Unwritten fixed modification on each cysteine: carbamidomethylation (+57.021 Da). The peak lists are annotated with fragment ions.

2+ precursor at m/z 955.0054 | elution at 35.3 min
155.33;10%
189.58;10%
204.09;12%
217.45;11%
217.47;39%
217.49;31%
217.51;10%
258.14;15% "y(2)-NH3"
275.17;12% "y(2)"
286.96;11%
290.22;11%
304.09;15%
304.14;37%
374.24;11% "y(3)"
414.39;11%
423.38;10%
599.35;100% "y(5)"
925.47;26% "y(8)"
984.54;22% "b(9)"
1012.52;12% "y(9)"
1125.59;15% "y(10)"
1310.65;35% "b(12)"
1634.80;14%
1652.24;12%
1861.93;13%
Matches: {"KVGELQELSPNDPQVQK": "high, 90%"}
Intensity explained: 49% | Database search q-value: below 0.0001 | Source protein: Cystatin E/M (CST6, Q5DPW9) | Protein positions: 34-50

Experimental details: Species: Bos taurus. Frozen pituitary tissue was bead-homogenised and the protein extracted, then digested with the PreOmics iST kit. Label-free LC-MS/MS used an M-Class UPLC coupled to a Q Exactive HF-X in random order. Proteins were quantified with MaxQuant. Sample conditions: material: anterior pituitary; time: 21 weeks of age. Digestion of the proteins employed trypsin. The spectra were recorded with HCD fragmentation.